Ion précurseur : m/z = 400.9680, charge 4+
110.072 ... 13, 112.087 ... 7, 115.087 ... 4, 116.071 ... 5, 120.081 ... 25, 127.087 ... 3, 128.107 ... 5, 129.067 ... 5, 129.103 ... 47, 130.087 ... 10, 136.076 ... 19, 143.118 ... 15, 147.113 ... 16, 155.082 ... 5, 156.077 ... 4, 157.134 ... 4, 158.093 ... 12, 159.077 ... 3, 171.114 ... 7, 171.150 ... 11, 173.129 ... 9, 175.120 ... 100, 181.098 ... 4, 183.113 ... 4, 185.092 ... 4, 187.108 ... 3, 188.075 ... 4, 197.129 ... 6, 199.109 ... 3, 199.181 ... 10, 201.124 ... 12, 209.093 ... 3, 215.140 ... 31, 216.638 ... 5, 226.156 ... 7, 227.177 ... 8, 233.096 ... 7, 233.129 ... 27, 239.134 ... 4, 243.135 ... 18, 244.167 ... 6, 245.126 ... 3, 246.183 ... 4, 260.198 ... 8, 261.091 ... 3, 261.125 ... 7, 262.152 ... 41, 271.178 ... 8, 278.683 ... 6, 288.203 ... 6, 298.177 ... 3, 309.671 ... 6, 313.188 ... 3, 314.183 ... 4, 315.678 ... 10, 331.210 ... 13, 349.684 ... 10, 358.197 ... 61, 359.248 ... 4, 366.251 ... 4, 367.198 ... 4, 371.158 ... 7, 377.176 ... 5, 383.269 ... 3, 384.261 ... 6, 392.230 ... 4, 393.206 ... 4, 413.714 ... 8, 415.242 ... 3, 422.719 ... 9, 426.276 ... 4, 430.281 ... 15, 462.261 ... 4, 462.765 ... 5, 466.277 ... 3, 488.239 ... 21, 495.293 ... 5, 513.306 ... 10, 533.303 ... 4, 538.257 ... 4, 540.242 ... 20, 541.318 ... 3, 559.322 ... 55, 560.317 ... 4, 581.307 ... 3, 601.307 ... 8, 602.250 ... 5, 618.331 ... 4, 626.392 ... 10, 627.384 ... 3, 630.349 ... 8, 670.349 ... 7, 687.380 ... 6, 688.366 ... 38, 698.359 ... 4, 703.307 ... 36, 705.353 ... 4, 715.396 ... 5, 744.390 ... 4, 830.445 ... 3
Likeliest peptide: KPTVSIMEPGETRR
Posterior probability: 0.99
Modifications: none
Calculated monoisotopic mass: 1599.8403 Da
Precursor error: +1.6 ppm
Explained intensity: 29%
Bonds covered: 9 of 13
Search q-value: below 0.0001
From protein: Tripartite motif-containing protein 29 (TRIM29, Q14134)
Location: 137-150
Matched peaks: y1 +R (175.120); y3 2+ +TR (216.638); y5 +GE (618.331); y5 2+ (309.671); y6 2+ +P (358.197); y6 3+ (239.134); y7 2+ +E (422.719); y8 2+ +M (488.239); b2 +KP (226.156); b4 +TV (426.276); b5 +S (513.306); b6 +I (626.392); y1-NH3 (158.093); y3-NH3 (415.242); y5-NH3 (601.307); y6-NH3 (698.359); y6-NH3 2+ (349.684); y7-H2O 2+ (413.714); b5-H2O (495.293); b13-NH3 2+ (705.353); internal PTV (298.177); R-NH3 immonium (112.087)

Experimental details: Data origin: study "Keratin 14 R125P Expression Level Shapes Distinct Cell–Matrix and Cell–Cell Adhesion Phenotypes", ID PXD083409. Species sampled: Homo sapiens. Sample conditions: material: integrin adhesion complexes from keratinocytes; time: 72 h culture; extract: DTBP-crosslinked integrin adhesion complex isolation, in-gel trypsin digestion. Proteins were subjected to digestion with trypsin. Acquisition was done on Q Exactive HF.